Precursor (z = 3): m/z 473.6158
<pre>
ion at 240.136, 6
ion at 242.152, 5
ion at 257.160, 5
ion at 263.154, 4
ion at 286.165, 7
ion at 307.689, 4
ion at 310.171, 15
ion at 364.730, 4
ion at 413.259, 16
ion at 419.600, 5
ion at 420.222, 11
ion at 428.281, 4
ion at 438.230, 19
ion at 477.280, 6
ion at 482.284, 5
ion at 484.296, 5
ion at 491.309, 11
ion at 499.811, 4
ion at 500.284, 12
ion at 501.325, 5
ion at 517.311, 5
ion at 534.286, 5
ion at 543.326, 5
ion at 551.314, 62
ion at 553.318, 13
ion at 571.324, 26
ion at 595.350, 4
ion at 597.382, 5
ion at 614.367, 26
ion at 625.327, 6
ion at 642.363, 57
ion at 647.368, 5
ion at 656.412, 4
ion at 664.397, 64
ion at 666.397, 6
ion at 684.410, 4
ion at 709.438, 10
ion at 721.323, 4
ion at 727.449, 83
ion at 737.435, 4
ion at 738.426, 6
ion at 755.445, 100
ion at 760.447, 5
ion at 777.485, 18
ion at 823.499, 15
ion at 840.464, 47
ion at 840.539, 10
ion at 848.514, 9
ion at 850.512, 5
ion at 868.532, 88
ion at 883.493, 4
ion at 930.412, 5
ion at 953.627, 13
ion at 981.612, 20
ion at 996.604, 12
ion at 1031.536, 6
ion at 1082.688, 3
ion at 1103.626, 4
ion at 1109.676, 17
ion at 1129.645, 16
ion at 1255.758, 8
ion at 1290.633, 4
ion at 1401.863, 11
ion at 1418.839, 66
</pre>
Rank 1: RQKSAALIIQKY - 99%
Modifications: none | Formula: C64H111N19O17 | Calculated mass: 1417.8405 Da | Precursor mass error: -10.5 ppm | Matched intensity: 78% | Bonds covered: 8 of 11 | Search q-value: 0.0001 | Taxon: Homo sapiens | Residues whose order the peaks leave open: R1-K3, K11-Y12
Marked peaks:
310.171,y2+
438.230,y3+
551.314,y4+
664.397,y5+
777.485,y6+
848.514,y7+
413.259,b3+
500.284,b4+
571.324,b5+
286.165,b5++
642.363,b6+
755.445,b7+
868.532,b8+
981.612,b9+
491.309,b9++
1109.676,b10+
420.222,y3-H2O+
534.286,y4-NH3+
647.368,y5-NH3+
760.447,y6-NH3+
482.284,b4-H2O+
553.318,b5-H2O+
625.327,b6-NH3+
737.435,b7-H2O+
738.426,b7-NH3+
850.512,b8-H2O+
543.326,a5+
614.367,a6+
727.449,a7+
840.539,a8+
953.627,a9+
1418.839,parent+
242.152,int IQ
257.160,int QK

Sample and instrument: The sample was sourced from Homo sapiens. Experimental condition: material: pleural effusion cells; clinical group: epithelioid malignant pleural mesothelioma; extract: HLA class I peptides (W6/32 immunoprecipitation). The workflow contained no protease digestion step. Mass spectrometer used: Bruker Daltonics timsTOF series.